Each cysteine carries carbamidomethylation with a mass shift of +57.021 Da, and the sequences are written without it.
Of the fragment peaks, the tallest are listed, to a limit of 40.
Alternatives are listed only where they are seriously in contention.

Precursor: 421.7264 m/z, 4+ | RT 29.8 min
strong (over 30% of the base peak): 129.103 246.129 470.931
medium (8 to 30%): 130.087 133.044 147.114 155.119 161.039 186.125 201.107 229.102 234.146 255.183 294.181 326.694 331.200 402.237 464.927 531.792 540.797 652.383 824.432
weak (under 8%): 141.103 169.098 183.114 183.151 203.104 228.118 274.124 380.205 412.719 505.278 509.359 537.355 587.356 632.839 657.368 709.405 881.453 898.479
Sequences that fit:
  CLPIRGIDGN[Deamidated]GKAPSK, strong, 95%
PTMs: deamidation on N10
Formula: C71H122N22O23S
Calculated monoisotopic mass: 1682.8774 Da
Matched intensity: 66%
Backbone bonds with an ion: 8 of 15
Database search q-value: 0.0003
Peaks accounted for: y1-H2O at 129.10, y1-NH3 at 130.09, a1 at 133.04, int(AP-CO) at 141.10, y1 at 147.11, int(AP) at 169.10, int(GK) at 186.13, y2 at 234.15, a2 at 246.13, b2 at 274.12, y6^2+ at 294.18, y3 at 331.20, y8^2+ at 380.21, y4 at 402.24, y14^3+ at 470.93, int(PIRGI) at 537.36, y6 at 587.36, int(PIRGID) at 652.38, y13^2+ at 657.37

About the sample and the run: Peptides were produced with trypsin as the protease. The instrument was Orbitrap Exploris 480, and the fragmentation method was HCD.